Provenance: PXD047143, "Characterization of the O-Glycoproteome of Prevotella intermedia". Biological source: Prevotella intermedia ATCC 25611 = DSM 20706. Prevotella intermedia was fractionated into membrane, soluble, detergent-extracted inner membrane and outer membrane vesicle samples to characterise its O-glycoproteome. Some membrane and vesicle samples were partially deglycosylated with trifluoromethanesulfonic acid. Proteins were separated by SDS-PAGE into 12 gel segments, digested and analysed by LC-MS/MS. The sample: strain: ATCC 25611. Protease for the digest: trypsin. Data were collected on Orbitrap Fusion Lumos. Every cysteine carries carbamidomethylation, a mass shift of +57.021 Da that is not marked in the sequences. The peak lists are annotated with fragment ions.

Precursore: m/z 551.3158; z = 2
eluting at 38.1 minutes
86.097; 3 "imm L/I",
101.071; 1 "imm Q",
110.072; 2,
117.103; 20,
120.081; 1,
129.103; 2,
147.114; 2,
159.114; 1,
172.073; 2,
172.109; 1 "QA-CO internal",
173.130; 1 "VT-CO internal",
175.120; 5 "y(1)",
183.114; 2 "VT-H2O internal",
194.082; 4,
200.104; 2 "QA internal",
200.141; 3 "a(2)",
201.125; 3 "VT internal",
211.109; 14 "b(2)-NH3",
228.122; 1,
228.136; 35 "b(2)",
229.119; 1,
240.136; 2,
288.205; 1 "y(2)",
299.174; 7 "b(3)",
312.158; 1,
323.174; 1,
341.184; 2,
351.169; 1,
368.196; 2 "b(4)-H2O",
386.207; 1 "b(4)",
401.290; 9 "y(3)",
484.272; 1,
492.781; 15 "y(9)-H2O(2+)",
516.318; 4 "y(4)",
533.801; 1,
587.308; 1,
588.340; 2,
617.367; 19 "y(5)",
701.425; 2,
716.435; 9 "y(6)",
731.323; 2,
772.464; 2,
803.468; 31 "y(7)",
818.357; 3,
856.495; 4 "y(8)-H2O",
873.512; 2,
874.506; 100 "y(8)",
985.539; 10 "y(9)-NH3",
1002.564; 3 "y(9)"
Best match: VQASVTDLIR
Est. probability: 99%
Modifications: none; Elemental formula: C47H84N14O16; Intensity explained: 83%; Bonds covered: 9 of 9; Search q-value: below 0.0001; Order not shown by the fragments: none
Apparently also in the isolation window: EVTAIDNVLK (2+), giving y(1) 147.114, b(2) 229.119, y(5) 588.340, y(6) 701.425, y(7) 772.464, y(8) 873.512